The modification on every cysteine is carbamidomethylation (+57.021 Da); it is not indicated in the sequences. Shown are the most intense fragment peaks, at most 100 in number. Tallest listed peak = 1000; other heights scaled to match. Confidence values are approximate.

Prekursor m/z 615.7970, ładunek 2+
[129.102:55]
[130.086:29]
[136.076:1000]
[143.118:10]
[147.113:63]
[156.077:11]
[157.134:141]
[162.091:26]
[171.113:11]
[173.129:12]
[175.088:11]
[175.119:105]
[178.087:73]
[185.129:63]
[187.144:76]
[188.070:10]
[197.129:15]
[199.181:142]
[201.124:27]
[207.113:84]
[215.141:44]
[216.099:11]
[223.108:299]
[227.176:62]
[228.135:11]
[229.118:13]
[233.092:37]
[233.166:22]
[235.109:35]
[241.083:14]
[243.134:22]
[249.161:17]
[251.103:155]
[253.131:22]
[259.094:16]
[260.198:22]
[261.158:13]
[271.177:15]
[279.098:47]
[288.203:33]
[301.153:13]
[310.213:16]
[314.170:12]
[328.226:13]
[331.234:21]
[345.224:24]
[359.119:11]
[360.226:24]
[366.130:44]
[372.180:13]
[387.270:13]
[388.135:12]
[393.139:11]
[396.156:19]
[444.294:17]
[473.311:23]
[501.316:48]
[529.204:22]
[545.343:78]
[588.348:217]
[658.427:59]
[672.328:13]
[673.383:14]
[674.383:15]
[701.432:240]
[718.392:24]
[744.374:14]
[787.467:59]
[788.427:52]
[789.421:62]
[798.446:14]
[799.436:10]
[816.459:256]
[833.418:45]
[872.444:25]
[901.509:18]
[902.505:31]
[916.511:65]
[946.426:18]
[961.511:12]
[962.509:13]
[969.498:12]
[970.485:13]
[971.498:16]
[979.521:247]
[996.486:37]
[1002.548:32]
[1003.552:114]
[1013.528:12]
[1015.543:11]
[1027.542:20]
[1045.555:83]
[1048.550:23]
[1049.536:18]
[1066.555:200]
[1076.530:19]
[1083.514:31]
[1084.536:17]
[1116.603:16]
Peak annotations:
y1 +K	147.113
y3 +NV	360.226
y4 +L	473.311
y6 +NM	718.392
y7 +D	833.418
y8 +Y	996.486
y9 +S	1083.514
b2 +FS	235.109
y1-H2O	129.102
y1-NH3	130.086
a2	207.113
internal-SYD	366.130
internal-YDN	393.139
imm Y	136.076
Top hit: FSYDNMLNVK (prob. 0.99)
Modified residues: none | Formula: C55H83N13O17S | Error: +3.6 ppm | Share of listed intensity explained: 27% | Backbone bonds with an ion: 7 of 9 | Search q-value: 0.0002 | Order not fixed by the main ion series: N5-M6, N8-V9
Looks chimeric with: ALEEEITVGLR, 2+, precursor 615.34. Ions: y1 175.119, b2 185.129, y2 288.203, b3 314.170, y3 345.224, y4 444.294, y5 545.343, y6 658.427, y7 787.467, y8 916.511, y9 1045.555

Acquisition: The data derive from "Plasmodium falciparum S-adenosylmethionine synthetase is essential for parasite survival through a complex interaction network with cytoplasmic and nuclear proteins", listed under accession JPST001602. Sample details: organism: Plasmodium falciparum; strain: NF54; extract: streptavidin pull-down of biotinylated proteins; method: nanoLC-MS/MS Orbitrap Exploris 480 DDA positive mode. Peptides were generated by digestion with trypsin. MS/MS fragmentation: HCD.